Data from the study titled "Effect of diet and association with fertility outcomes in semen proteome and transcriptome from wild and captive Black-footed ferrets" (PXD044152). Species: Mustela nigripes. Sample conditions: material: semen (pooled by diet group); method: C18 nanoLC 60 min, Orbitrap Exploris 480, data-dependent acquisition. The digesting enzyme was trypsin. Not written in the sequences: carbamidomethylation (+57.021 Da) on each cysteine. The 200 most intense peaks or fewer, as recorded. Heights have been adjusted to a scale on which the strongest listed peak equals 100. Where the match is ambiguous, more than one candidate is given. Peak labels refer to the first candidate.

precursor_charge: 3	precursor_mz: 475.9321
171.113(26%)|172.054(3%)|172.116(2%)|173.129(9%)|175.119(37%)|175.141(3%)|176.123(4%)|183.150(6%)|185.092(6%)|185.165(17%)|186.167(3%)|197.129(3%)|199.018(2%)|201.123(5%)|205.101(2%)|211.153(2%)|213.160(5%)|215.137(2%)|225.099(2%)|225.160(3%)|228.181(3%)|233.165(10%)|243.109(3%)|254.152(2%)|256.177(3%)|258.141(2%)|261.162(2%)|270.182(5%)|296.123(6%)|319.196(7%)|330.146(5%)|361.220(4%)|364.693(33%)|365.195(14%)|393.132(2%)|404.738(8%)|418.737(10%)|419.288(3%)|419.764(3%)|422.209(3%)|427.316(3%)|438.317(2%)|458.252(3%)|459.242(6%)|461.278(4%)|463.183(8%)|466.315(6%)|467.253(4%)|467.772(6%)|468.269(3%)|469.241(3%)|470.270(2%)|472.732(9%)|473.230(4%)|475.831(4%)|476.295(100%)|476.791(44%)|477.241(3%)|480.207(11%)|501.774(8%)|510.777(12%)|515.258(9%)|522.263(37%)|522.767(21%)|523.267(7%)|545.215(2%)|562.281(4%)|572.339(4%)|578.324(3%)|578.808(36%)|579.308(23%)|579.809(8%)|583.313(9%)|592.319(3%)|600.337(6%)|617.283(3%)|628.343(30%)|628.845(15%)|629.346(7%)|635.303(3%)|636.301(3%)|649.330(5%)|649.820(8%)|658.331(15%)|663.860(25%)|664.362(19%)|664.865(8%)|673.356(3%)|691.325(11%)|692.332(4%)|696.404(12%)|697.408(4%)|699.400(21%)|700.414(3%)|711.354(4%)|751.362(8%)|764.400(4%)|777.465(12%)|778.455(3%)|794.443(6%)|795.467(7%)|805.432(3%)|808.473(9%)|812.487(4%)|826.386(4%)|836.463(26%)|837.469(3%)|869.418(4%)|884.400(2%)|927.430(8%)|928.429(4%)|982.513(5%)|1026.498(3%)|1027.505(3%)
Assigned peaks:
- y1 +R, 175.119
- y4 +PQD, 515.258
- y6^2 +GR, 364.693
- y7^2 +D, 422.209
- y8^2 +T, 472.732
- y9^2 +V, 522.263
- y10^2 +I, 578.808
- y11^2 +V, 628.343
- y12^2 +A, 663.860
- b2 +VA, 171.113
- b3 +V, 270.182
- y6-NH3, 711.354
- y7-NH3, 826.386
- y8-NH3, 927.430
- y9-NH3, 1026.498
- b2 iso1, 172.116
- y1 iso1, 176.123
- y6^2 iso1, 365.195
- y8^2 iso1, 473.230
- y9^2 iso1, 522.767
- y9^2 iso2, 523.267
- y10^2 iso1, 579.308
- y10^2 iso2, 579.809
- y11^2 iso1, 628.845
- y11^2 iso2, 629.346
- y12^2 iso1, 664.362
- y12^2 iso2, 664.865
- y8-NH3 iso1, 928.429
- y9-NH3 iso1, 1027.505
Putative peptide: VAVIVTDGRPQDR (99%)
Modified residues: none
Formula: C60H104N20O20
Cleavages seen: 9 of 12
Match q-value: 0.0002